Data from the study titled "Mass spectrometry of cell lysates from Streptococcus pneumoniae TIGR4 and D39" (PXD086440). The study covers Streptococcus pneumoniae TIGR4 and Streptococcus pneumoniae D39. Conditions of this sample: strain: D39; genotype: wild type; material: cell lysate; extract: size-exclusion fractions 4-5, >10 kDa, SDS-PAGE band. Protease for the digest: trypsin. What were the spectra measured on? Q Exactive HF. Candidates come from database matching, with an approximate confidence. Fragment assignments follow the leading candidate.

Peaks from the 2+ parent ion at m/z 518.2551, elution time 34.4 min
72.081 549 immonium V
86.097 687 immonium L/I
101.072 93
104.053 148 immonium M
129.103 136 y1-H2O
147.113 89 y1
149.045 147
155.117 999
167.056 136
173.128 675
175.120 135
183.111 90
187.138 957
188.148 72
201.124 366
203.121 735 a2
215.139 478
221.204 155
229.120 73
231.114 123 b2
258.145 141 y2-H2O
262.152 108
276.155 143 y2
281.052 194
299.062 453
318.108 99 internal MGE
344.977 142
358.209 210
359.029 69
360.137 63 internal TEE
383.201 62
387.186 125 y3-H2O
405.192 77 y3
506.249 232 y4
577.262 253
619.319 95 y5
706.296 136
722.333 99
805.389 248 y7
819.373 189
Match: VMGEITEEK
Certainty: 99%
Modifications: none | Explained intensity: 37% | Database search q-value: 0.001 | Protein: GMP synthase [glutamine-hydrolyzing] (guaA, Q04JQ8) | Residues: 407-415 | Taxon: Streptococcus pneumoniae | Neutral mass: 1034.496 Da | Order not shown by the fragments: V1-M2, G3-E4